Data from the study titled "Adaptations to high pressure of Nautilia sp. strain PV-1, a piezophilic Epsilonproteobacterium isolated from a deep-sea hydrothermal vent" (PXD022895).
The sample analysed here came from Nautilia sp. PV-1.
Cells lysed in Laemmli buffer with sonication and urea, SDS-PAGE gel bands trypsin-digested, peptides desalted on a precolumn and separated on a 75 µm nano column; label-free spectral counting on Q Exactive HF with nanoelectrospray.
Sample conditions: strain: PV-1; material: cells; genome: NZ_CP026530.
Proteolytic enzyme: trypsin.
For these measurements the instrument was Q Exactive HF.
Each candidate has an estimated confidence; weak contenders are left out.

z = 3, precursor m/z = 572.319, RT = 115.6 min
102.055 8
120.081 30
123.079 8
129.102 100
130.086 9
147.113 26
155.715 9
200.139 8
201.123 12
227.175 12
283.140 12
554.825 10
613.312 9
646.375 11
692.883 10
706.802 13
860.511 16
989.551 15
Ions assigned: 147.11 -> y1 +K, 646.38 -> y5, 860.51 -> y7 +TI, 989.55 -> y8 +E, 692.88 -> y12^2, 200.14 -> b2 +AK, 613.31 -> b6, 129.10 -> y1-H2O, 130.09 -> y1-NH3, 283.14 -> int PNA, 102.06 -> E immonium
Likeliest peptide: AKMPNALETIEELKK, probability 0.99
PTMs: none
Molecular formula: C75H131N19O24S
Bond coverage: 7 of 14
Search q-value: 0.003
Source protein: Aconitate hydratase B (acnB, B9L6J0)
Location: 208-222
Order taken from the database: A1-K2, P4-A6, T9-I10, E11-K14